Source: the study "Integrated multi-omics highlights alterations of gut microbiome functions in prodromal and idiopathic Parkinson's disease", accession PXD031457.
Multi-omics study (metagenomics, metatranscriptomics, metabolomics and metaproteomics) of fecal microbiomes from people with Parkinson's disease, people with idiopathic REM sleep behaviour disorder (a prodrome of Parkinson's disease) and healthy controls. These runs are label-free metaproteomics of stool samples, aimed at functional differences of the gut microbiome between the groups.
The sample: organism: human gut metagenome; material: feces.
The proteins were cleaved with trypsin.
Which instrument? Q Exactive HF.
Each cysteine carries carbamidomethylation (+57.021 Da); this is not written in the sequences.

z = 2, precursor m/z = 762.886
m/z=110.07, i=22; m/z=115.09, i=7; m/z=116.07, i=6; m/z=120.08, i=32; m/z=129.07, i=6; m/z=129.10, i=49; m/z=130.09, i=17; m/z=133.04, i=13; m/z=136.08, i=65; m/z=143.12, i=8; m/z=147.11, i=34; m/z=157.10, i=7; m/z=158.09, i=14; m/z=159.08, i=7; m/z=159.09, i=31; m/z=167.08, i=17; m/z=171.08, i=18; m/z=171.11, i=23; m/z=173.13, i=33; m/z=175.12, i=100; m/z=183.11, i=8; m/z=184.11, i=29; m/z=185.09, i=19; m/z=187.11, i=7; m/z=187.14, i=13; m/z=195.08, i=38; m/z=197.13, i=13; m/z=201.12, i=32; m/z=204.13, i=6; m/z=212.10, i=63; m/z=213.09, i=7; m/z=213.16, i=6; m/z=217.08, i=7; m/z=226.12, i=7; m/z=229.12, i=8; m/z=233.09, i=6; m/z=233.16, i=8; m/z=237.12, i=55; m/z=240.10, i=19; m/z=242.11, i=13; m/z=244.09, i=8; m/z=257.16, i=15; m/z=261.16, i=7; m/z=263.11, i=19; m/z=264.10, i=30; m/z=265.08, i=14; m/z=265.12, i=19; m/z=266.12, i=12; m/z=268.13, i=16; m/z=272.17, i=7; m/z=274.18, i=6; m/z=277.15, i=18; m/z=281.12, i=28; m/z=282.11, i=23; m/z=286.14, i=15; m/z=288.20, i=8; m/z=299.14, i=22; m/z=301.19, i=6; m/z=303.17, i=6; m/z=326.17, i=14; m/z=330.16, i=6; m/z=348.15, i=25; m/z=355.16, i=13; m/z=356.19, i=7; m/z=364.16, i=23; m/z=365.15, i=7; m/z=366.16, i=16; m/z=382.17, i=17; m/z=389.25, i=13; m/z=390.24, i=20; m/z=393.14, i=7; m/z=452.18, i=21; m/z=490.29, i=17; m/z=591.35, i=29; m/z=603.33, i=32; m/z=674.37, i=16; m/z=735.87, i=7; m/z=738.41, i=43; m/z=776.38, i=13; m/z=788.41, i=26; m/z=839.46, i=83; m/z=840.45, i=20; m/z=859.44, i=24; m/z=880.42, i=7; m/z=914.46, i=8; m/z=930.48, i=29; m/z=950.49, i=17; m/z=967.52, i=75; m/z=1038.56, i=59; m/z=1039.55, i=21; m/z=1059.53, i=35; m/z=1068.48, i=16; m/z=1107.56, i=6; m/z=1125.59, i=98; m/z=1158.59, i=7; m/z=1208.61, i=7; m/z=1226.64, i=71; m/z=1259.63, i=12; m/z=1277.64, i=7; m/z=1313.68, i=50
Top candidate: NPSTSAQTFTTTLR
Confidence: confident, 99%
Modified residues: none
Molecular formula: C64H105N19O24
Backbone bonds with an ion: 12 of 13
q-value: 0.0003
Stretches of unproven order: N1-P2
Peaks accounted for:
120.08 Imm-F
157.10 int. PS-CO
158.09 y1-NH3
159.08 int. SA
167.08 int. PS-H2O
175.12 y1
184.11 a2
185.09 int. PS
195.08 b2-NH3
212.10 b2
268.13 int. PST-H2O
281.12 b3-H2O
282.11 b3-NH3
286.14 int. PST
288.20 y2
299.14 b3
382.17 b4-H2O
389.25 y3
490.29 y4
591.35 y5
738.41 y6
839.46 y7
950.49 y8-NH3
967.52 y8
1038.56 y9
1125.59 y10
1208.61 y11-H2O
1226.64 y11
1313.68 y12